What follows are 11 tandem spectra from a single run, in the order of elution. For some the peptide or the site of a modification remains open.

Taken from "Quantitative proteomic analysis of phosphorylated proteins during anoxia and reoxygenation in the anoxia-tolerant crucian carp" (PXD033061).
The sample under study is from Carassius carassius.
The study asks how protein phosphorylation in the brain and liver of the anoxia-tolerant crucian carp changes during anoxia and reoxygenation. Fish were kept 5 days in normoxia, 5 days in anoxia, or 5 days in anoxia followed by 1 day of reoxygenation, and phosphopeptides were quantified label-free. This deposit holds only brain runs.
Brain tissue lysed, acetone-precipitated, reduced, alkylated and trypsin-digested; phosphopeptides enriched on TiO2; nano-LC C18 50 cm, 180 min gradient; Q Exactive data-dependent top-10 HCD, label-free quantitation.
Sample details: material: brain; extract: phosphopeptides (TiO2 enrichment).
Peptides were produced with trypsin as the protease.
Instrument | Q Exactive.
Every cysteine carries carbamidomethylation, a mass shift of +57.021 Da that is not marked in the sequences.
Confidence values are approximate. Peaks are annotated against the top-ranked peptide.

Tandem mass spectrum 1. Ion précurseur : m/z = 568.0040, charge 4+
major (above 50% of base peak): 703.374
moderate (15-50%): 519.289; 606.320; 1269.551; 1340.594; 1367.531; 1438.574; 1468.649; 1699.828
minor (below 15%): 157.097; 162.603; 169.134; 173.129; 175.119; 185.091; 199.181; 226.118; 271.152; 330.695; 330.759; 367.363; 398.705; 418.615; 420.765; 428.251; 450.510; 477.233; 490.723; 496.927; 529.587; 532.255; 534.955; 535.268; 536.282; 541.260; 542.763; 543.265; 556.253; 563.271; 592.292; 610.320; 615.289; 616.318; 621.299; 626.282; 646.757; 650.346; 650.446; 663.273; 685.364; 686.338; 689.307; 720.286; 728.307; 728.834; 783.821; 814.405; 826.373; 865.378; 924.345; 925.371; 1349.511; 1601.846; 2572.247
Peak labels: {"y1": 175.119, "y5": 519.289, "y6": 606.320, "y7": 703.374, "b2": 271.152, "b7": 924.345, "b12": 1367.531, "b13": 1438.574, "b14++": 783.821, "y7-H2O": 685.364, "y8-NH3": 814.405, "b4-H3PO4": 477.233, "b6-H3PO4": 689.307, "b7-H3PO4": 826.373, "b9-H3PO4++": 490.723, "b11-H2O++": 646.757, "b12-H3PO4": 1269.551, "b12-H2O": 1349.511, "b13-H3PO4": 1340.594, "b14-H3PO4": 1468.649, "internal-PS-CO": 157.097, "internal-PS": 185.091, "internal-QP": 226.118}
Call: NRHS[+79.9663]PDHPGMTGAQPSGSSLR
Match confidence: confident, 99%
Theoretical neutral mass: 2267.9855 Da
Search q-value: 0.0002
Precursor neutral mass: 2267.987 Da

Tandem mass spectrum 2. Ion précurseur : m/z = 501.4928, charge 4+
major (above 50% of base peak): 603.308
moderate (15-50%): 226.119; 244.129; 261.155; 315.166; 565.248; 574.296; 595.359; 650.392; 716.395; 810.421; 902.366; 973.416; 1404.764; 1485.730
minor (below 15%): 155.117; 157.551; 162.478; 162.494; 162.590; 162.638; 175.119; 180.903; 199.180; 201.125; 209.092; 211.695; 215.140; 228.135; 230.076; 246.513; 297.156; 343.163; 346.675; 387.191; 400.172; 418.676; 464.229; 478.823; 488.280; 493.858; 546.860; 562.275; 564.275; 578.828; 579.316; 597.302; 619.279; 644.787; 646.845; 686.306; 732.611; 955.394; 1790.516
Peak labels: {"y2": 261.155, "y4": 488.280, "y5": 603.308, "y6": 716.395, "b2": 244.129, "b3": 315.166, "b6": 597.302, "b10++": 565.248, "b2-H2O": 226.119, "b3-H2O": 297.156, "internal-IDN": 343.163}
Call: DKAPGQKECDSAIDNINK
Match confidence: fairly confident, 90%
Theoretical neutral mass: 2001.9426 Da
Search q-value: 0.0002
Precursor neutral mass: 2001.942 Da

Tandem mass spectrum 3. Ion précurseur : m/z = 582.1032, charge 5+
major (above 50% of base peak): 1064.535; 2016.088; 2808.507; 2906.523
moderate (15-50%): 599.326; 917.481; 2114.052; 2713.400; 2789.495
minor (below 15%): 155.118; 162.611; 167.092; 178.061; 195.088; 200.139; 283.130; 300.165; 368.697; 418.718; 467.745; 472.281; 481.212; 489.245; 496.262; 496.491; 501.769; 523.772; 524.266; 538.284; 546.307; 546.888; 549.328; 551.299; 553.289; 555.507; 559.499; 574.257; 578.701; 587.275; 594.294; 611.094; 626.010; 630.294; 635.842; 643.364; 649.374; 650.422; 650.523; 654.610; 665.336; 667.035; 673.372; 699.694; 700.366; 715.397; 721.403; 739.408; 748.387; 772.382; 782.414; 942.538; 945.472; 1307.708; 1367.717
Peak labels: {"y5": 599.326, "y5++": 300.165, "y6++": 368.697, "y8++": 467.745, "y13+++": 489.245, "y19": 2114.052, "b2": 195.088, "b5": 481.212, "b6": 594.294, "b7": 665.336, "b14++": 721.403, "y12-H3PO4++": 635.842, "y13-H3PO4": 1367.717, "y14-H3PO4++": 748.387, "y19-H3PO4": 2016.088, "y25-H3PO4++": 1307.708, "a2": 167.092, "precursor-NH3^5": 578.701, "internal-PIRPGQ": 649.374}
Call: GHSAQIAKPIRPGQPPVAS[+79.9663]PTHPNVNR
Match confidence: fairly confident, 90%
Theoretical neutral mass: 2905.4825 Da
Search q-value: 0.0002
Precursor neutral mass: 2905.480 Da

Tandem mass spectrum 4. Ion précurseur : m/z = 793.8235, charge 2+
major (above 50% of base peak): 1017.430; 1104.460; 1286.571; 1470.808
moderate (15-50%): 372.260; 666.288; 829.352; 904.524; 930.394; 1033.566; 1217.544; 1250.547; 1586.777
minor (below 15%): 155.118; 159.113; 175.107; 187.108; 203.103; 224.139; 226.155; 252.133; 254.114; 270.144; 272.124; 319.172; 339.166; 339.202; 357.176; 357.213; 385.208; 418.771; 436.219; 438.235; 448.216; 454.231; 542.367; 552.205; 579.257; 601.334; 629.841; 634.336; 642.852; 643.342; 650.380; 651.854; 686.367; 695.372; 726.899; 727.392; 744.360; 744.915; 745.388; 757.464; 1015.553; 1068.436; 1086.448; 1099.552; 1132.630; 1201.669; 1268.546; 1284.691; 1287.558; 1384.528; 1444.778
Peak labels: {"y3": 319.172, "y4": 448.216, "y5": 579.257, "y6": 666.288, "y7": 829.352, "y8": 930.394, "y9": 1017.430, "y10": 1104.460, "y11": 1217.544, "b2": 203.103, "y10-H2O": 1086.448, "y12-H3PO4": 1286.571, "b3-H3PO4": 272.124, "b4-H3PO4": 385.208, "b5-H2O": 552.205, "a2": 175.107}
Call: TTS[+79.9663]LSSTYSMEGSR
Match confidence: confident, 98%
Theoretical neutral mass: 1585.6331 Da
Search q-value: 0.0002
Precursor neutral mass: 1585.632 Da

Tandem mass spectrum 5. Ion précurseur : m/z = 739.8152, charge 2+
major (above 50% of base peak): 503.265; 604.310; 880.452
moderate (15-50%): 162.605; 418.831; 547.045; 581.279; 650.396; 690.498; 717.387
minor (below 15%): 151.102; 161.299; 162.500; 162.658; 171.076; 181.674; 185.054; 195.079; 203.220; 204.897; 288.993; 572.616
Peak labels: {"y4": 503.265, "y5": 604.310, "y6": 717.387, "y7": 880.452, "b2-NH3": 185.054}
Call: SNS[+79.9663]TEYLTPCVK
Match confidence: tentative, 45%
Alternatives: S[+79.9663]NSTEYLTPCVK, doubtful, 30%; SNST[+79.9663]EYLTPCVK, doubtful, 10%
Same sequence; the site is what is uncertain.
Precursor neutral mass: 1477.616 Da

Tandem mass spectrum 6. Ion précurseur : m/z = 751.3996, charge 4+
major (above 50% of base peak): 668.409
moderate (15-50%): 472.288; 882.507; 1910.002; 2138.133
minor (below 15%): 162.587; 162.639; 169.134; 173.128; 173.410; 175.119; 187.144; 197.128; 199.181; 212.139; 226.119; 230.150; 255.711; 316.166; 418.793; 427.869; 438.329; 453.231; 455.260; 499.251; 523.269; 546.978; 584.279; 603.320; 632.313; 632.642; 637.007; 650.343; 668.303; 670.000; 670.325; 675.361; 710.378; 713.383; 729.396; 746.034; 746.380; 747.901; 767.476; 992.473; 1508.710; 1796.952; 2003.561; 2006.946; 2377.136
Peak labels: {"y1": 175.119, "y4": 472.288, "y6": 668.409, "y7": 767.476, "y8": 882.507, "b2": 230.150, "b4": 455.260, "b18+++": 632.313, "b19+++": 670.000, "b21+++": 746.034, "b2-H2O": 212.139, "b7-H2O": 710.378, "b18-H3PO4": 1796.952, "b21-H3PO4": 2138.133, "internal-VP-CO": 169.134, "internal-VP": 197.128, "internal-PQ": 226.119, "internal-PQSSV": 499.251}
Call: TKPQSSVPAS[+79.9663]PQKGHAVNLLDVPVPVTR
Match confidence: tentative, 55%
Alternatives: TKPQSS[+79.9663]VPASPQKGHAVNLLDVPVPVTR, doubtful, 20%; TKPQS[+79.9663]SVPASPQKGHAVNLLDVPVPVTR, doubtful, 15%
Same sequence; the site is what is uncertain.
Precursor neutral mass: 3001.569 Da

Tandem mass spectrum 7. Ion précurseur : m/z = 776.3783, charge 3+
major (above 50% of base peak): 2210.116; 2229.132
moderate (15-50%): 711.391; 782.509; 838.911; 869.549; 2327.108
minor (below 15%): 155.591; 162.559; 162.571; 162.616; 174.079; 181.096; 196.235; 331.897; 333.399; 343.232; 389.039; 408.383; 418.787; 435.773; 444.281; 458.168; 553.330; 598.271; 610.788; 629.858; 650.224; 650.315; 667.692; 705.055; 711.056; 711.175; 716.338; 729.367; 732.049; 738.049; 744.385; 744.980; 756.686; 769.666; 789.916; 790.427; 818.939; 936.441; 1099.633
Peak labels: {"y4": 444.281, "y6++": 343.232, "y7": 782.509, "y8": 869.549, "y10": 1099.633, "y15++": 838.911, "y15-H3PO4++": 789.916, "b5-H3PO4": 553.330, "precursor": 2327.108}
Call: KLEIS[+79.9663]PPTS[+79.9663]DTESPLKSPLK
Match confidence: tentative, 55%
Alternatives: KLEIS[+79.9663]PPT[+79.9663]SDTESPLKSPLK, doubtful, 30%
Same sequence; the site is what is uncertain.
Precursor neutral mass: 2326.113 Da

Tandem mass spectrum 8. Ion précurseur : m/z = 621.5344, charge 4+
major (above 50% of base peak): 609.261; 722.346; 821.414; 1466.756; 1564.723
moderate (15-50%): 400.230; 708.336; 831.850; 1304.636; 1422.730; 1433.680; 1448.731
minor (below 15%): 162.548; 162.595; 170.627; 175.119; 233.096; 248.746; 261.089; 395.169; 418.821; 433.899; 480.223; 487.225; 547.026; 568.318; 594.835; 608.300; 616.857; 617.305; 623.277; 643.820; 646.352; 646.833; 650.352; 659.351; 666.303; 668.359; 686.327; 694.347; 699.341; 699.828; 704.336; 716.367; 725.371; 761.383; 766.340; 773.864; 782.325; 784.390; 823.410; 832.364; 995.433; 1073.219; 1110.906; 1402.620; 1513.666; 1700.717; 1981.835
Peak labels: {"y1": 175.119, "y3": 400.230, "y7": 782.325, "y11++": 666.303, "y12": 1402.620, "y13++": 766.340, "y14++": 831.850, "b5": 480.223, "b6": 609.261, "b7": 722.346, "b8": 821.414, "y11-H3PO4++": 617.305, "y12-H3PO4": 1304.636, "y13-H3PO4": 1433.680, "y13-H2O": 1513.666, "y14-H3PO4": 1564.723, "b7-H2O": 704.336, "a7": 694.347, "internal-ME-CO": 233.096, "internal-ME": 261.089, "internal-HGAE": 395.169}
Call: VDHGAEIVMEALRLS[+79.9663]GGTS[+79.9663]PQR
Match confidence: leaning, 75%
Alternatives: VDHGAEIVMEALRLS[+79.9663]GGT[+79.9663]SPQR, doubtful, 10%; anything else, doubtful, 15%
Same sequence; the site is what is uncertain.
Precursor neutral mass: 2482.108 Da

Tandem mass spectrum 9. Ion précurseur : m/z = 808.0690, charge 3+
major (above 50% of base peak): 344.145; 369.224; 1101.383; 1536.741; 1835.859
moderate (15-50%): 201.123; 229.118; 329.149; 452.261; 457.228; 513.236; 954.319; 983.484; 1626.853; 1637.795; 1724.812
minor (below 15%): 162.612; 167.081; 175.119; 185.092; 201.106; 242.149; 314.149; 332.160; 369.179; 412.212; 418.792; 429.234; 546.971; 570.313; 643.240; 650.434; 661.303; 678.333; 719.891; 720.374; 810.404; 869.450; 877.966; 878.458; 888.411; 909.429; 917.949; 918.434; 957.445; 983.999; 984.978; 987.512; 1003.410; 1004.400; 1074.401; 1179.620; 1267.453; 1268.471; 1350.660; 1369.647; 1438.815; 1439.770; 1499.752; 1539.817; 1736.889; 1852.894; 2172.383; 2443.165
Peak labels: {"y1": 175.119, "y3": 369.224, "y5": 678.333, "y7": 878.458, "y10": 1179.620, "y13": 1536.741, "y14": 1637.795, "y15": 1724.812, "y16": 1852.894, "y17++": 983.484, "b2": 229.118, "b3": 344.145, "b4": 457.228, "b5": 570.313, "y4-H3PO4": 452.261, "y5-NH3": 661.303, "y13-H3PO4++": 719.891, "y14-H3PO4": 1539.817, "y14-H2O++": 810.404, "y15-H3PO4": 1626.853, "y16-NH3": 1835.859, "y16-H3PO4++": 877.966, "y16-H2O++": 917.949, "y16-NH3++": 918.434, "a2": 201.123, "a4": 429.234, "internal-IQ": 242.149}
Call: DLDLIQSTPMESTLSLKT[+79.9663]PPR
Match confidence: confident, 99%
Theoretical neutral mass: 2421.1862 Da
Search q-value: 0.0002
Precursor neutral mass: 2421.185 Da

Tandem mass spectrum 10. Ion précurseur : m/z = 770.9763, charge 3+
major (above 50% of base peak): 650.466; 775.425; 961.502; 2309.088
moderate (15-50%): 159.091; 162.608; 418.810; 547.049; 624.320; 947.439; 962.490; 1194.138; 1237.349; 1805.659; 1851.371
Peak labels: {"y7": 775.425, "y8": 961.502, "b10": 1237.349, "immonium W": 159.091}
Call: RGTDQS[+79.9663]DDS[+79.9663]DIWDDTALIK
Match confidence: doubtful, 30%
Alternatives: RGT[+79.9663]DQS[+79.9663]DDSDIWDDTALIK, doubtful, 15%; RGT[+79.9663]DQSDDS[+79.9663]DIWDDTALIK, doubtful, 10%; anything else, tentative, 45%
Same sequence; the site is what is uncertain.
Precursor neutral mass: 2309.907 Da

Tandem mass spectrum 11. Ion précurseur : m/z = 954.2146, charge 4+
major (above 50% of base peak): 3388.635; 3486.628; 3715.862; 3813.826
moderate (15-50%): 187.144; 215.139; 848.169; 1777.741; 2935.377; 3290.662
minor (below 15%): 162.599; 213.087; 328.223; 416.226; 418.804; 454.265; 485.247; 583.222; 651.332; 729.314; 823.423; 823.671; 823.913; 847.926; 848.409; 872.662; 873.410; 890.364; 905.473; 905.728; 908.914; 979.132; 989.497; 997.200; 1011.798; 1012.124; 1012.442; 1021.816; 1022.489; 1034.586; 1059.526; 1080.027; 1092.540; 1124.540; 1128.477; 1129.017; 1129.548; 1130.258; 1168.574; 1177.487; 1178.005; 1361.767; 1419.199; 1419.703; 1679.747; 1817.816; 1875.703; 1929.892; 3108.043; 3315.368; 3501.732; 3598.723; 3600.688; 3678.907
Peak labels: {"y4": 416.226, "y5": 583.222, "y16": 1875.703, "y20++": 1177.487, "y26+++": 1011.798, "y30": 3486.628, "b2": 215.139, "b3": 328.223, "y5-H3PO4": 485.247, "y7-H3PO4": 729.314, "y16-H3PO4": 1777.741, "y26-H3PO4": 2935.377, "y30-H3PO4": 3388.635, "y31-H3PO4": 3501.732, "a2": 187.144, "precursor": 3813.826, "internal-PDIK": 454.265, "y26+++ 13C": 1012.124}
Call: TLIPDIKPLQELVVELHPDEGRLS[+79.9663]VDEDS[+79.9663]SGPR
Match confidence: fairly confident, 85%
Alternatives: anything else, doubtful, 15%
Theoretical neutral mass: 3812.8275 Da
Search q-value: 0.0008
Precursor neutral mass: 3812.829 Da